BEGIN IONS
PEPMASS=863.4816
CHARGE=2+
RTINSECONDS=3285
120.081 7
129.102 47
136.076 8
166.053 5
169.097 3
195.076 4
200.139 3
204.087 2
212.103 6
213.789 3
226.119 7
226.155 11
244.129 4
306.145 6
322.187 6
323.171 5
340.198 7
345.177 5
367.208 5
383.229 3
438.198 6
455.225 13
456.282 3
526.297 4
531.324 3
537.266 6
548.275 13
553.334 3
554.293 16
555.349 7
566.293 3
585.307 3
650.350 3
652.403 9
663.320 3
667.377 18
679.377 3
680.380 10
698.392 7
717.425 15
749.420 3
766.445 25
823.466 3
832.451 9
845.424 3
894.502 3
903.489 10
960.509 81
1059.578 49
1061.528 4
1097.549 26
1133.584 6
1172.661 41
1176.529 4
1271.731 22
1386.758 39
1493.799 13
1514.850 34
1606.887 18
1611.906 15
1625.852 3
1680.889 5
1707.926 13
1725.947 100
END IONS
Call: NPKDVLVGADSVRAAIT
Posterior probability: 99%
Modified residues: none
Formula: C74H128N22O25
Monoisotopic mass: 1724.9421 Da
Mass error: +3.8 ppm
Matched intensity: 74%
Cleavages seen: 13 of 16
Protein's organism: Homo sapiens
Order taken from the database: S11-V12, R13-A15
Interpreted peaks:
195.076	b2-NH3
212.103	b2
226.155	internal PK
244.129	internal KD
322.187	b3-H2O
323.171	b3-NH3
340.198	b3
438.198	b4-NH3
455.225	b4
456.282	internal KDVL
526.297	a5
531.324	y5
537.266	b5-NH3
553.334	internal PKDVL
554.293	b5
650.350	b6-NH3
652.403	internal PKDVLV
667.377	b6
717.425	y7
749.420	b7-NH3
766.445	b7
823.466	b8
832.451	y8
894.502	b9
903.489	y9
960.509	y10
1059.578	y11
1172.661	y12
1271.731	y13
1386.758	y14
1493.799	b15
1514.850	y15
1606.887	b16
1611.906	y16
1725.947	precursor

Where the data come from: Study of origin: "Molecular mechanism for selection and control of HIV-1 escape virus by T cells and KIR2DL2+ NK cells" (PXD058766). Species listed for the study: Homo sapiens and Human immunodeficiency virus 1. The sample: strain: CD4.221-C*12:02; material: B lymphoblastoid cells; treatment: HIV-1 NL4-3 PolV472A infection; genotype: virus Pol V472A mutant; time: 3 days post infection; extract: HLA class I peptides (W6/32 immunoprecipitation); fraction: even fraction pool. Protease treatment was omitted before the peptides were measured. Data were collected on Q Exactive HF.